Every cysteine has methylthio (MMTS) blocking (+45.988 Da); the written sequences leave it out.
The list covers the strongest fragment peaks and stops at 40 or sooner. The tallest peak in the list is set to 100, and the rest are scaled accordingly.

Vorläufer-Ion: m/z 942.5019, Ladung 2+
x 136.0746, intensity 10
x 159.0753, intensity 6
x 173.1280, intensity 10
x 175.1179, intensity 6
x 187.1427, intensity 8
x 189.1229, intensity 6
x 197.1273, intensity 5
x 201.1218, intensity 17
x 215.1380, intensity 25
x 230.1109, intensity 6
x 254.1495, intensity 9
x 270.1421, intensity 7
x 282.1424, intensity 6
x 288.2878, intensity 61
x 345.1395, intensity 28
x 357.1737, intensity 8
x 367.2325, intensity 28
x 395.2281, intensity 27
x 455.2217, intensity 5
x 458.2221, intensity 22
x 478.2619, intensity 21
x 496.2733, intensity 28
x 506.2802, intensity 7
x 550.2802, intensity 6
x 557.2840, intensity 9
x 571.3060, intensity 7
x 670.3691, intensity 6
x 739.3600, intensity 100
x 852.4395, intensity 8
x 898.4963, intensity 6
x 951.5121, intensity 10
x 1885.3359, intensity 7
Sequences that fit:
1) [Gln->pyro-Glu]-QAVITNELVDIITGASSLG - 90%
PTMs: cyclisation to pyroglutamate on the N-terminus
Chemical formula: C82H138N20O30
Monoisotopic mass: 1882.9888 Da
Mass error: +0.3 ppm
Bond coverage: 7 of 18
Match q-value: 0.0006
Protein match: ATP synthase subunit gamma, mitochondrial (ATP3, P38077)
Location: 293-311
Neutral mass: 1882.989 Da
Interpreted peaks:
x 136.0746, intensity 10, annotation none
x 159.0753, intensity 6, annotation internal-TG
x 173.1280, intensity 10, annotation internal-SL-CO
x 175.1179, intensity 6, annotation none
x 187.1427, intensity 8, annotation internal-IT-CO
x 189.1229, intensity 6, annotation y2
x 197.1273, intensity 5, annotation internal-IT-H2O
x 201.1218, intensity 17, annotation internal-SL
x 215.1380, intensity 25, annotation internal-IT
x 230.1109, intensity 6, annotation internal-TGA
x 254.1495, intensity 9, annotation a3
x 270.1421, intensity 7, annotation none
x 282.1424, intensity 6, annotation b3
x 288.2878, intensity 61, annotation none
x 345.1395, intensity 28, annotation internal-TNE
x 357.1737, intensity 8, annotation internal-NEL
x 367.2325, intensity 28, annotation a4
x 395.2281, intensity 27, annotation b4
x 455.2217, intensity 5, annotation none
x 458.2221, intensity 22, annotation internal-ITNE
x 478.2619, intensity 21, annotation b5-H2O
x 496.2733, intensity 28, annotation b5
x 506.2802, intensity 7, annotation none
x 550.2802, intensity 6, annotation none
x 557.2840, intensity 9, annotation none
x 571.3060, intensity 7, annotation none
x 670.3691, intensity 6, annotation none
x 739.3600, intensity 100, annotation b7
x 852.4395, intensity 8, annotation b8
x 898.4963, intensity 6, annotation none
x 951.5121, intensity 10, annotation b9
x 1885.3359, intensity 7, annotation none

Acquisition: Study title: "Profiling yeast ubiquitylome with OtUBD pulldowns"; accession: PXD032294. The biological material was derived from Saccharomyces cerevisiae. Experimental condition: material: whole cell lysate, affinity pulldown eluate; medium: YPD; time: mid-exponential phase. Protein digestion was performed with trypsin. The measurements were made on Q Exactive.